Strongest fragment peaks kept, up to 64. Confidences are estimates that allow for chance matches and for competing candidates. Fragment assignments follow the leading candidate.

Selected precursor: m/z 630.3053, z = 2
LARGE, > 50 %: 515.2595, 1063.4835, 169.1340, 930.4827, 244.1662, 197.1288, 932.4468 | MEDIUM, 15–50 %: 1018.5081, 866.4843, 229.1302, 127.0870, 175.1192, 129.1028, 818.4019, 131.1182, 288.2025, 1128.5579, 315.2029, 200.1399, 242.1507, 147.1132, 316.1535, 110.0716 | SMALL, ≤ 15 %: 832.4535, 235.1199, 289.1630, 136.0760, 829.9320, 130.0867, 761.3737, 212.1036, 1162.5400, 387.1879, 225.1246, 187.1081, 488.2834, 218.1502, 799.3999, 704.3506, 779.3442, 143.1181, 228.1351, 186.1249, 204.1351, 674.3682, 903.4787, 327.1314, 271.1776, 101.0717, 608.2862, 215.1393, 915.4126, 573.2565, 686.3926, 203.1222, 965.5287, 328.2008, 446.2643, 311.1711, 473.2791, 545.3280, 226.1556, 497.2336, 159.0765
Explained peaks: {"y1 +R": 175.1192, "y2 +L": 288.2025, "y4 +AE": 488.2834, "y6 +SE": 704.3506, "y7 +G": 761.3737, "y8 +G": 818.4019, "y9 +N": 932.4468, "y10 +M": 1063.4835, "y11 +V": 1162.5400, "b2 +PV": 197.1288, "y2-NH3": 271.1776, "y9-NH3": 915.4126, "a2": 169.1340}
Rank 1: PVMNGGSEAELR - 0.99
Formula: C51H86N16O19S
Share of listed intensity explained: 33%
Bond coverage: 9 of 11
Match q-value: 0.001
Protein match: Valine--tRNA ligase (valS, A0A6S5K101)

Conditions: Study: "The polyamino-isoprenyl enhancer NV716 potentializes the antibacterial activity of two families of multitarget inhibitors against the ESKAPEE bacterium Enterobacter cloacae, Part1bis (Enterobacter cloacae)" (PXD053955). organism=Enterobacter cloacae. Recorded for this sample: strain: ATCC 23355; material: cell lysate; extract: streptavidin enrichment of click-labelled proteins. Proteolysis: trypsin. Recorded on Q Exactive Plus. Multiply charged fragments may be listed at their singly charged m/z, since the data were charge-deconvoluted.